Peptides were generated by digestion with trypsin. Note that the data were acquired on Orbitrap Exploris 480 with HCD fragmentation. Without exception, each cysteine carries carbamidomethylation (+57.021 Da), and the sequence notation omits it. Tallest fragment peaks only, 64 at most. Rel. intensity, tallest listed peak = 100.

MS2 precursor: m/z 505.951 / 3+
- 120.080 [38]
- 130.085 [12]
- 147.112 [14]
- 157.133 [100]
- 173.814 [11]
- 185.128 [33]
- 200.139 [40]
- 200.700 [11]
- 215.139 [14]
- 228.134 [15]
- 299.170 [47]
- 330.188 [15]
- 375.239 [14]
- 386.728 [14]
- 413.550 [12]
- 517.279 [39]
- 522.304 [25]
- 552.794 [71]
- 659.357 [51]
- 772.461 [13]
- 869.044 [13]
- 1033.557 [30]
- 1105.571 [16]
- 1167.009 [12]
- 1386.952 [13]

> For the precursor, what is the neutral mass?
1514.831 Da, the result of (m/z minus 1.00728) times 3.

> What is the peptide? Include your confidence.
ALNLAGGFLHFVTR
Certainty: 99%

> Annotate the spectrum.
m/z 375.24: y3
m/z 522.30: y4
m/z 659.36: y5
m/z 330.19: y5²⁺
m/z 772.46: y6
m/z 386.73: y6²⁺
m/z 1033.56: y9
m/z 517.28: y9²⁺
m/z 552.79: y10²⁺
m/z 185.13: b2
m/z 299.17: b3
m/z 157.13: a2
m/z 200.14: int LN-CO
m/z 228.13: int LN
m/z 120.08: immonium F

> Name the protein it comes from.
Glycerol kinase (C55B6.1, H2KZG4), residues 128 to 141.